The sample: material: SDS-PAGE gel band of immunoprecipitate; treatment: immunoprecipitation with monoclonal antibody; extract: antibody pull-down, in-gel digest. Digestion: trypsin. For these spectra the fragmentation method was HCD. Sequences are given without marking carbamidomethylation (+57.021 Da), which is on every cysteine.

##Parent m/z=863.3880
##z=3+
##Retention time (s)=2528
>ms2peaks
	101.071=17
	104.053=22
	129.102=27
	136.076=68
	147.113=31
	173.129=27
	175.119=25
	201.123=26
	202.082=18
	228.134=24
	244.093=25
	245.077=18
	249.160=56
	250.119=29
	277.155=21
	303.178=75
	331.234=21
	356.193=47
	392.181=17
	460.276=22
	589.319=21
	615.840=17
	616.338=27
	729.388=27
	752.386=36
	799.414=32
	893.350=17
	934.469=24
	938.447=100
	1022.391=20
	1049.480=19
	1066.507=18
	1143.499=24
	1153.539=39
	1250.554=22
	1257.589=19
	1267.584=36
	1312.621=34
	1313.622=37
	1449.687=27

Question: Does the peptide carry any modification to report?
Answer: No.

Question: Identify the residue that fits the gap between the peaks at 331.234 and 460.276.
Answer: The residue matching the gap of 129.042 is glutamate (E), residue mass 129.043.

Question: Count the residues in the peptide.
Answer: Its length is 22 residues.

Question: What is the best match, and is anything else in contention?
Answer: YLDEENEEVSINSQGEYEEALK [99%]

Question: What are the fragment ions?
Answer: 101.07 [imm Q], 129.10 [y1-H2O], 136.08 [imm Y], 147.11 [y1], 173.13 [int(SI-CO)], 201.12 [int(SI)], 202.08 [int(NS)], 228.13 [int(IN)], 244.09 [int(EN)], 245.08 [int(DE)], 249.16 [a2], 277.16 [b2], 331.23 [y3], 392.18 [b3], 460.28 [y4], 589.32 [y5], 752.39 [y6], 893.35 [b7], 938.45 [y8], 1022.39 [b8], 1049.48 [y9-NH3], 1066.51 [y9], 1153.54 [y10], 1250.55 [y11-NH3], 1267.58 [y11], 1449.69 [y13-H2O]